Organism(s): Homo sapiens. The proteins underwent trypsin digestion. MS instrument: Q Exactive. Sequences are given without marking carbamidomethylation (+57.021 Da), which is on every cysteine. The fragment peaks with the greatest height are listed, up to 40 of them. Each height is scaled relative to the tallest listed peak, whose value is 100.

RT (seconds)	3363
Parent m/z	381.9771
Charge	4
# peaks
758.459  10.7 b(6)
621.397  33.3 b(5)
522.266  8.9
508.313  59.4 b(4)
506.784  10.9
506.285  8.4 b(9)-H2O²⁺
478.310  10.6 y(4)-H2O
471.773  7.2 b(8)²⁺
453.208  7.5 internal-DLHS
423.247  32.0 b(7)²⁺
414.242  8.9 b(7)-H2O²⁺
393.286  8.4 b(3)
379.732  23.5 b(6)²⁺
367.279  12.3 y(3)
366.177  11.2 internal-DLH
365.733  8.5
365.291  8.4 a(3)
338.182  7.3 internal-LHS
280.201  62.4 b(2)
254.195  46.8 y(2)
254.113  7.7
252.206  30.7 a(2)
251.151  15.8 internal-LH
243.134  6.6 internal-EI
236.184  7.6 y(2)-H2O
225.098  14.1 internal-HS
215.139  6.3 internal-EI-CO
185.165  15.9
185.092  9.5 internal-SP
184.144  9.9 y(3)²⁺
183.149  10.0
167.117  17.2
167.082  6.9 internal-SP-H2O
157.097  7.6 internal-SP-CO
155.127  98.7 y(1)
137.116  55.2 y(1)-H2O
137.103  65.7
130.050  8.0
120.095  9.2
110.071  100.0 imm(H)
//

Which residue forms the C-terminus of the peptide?
Lysine, written K.

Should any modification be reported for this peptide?
Yes, namely a heavy SILAC label on R1 and a heavy SILAC label on K13.

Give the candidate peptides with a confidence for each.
{"R(+10.01)LIDLHSPSEIVK(+8.01)": "99%"}

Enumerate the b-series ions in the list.
b2, b3, b4, b5, b6, b7 and b8.

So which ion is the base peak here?
The ion at m/z 110.071 is imm(H), corresponding to the immonium ion of histidine.

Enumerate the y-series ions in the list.
y1, y2 and y3.

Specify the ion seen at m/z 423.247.
m/z 423.247 is labelled b(7)²⁺, which refers to the first 7 residues (RLIDLHS), charge 2+.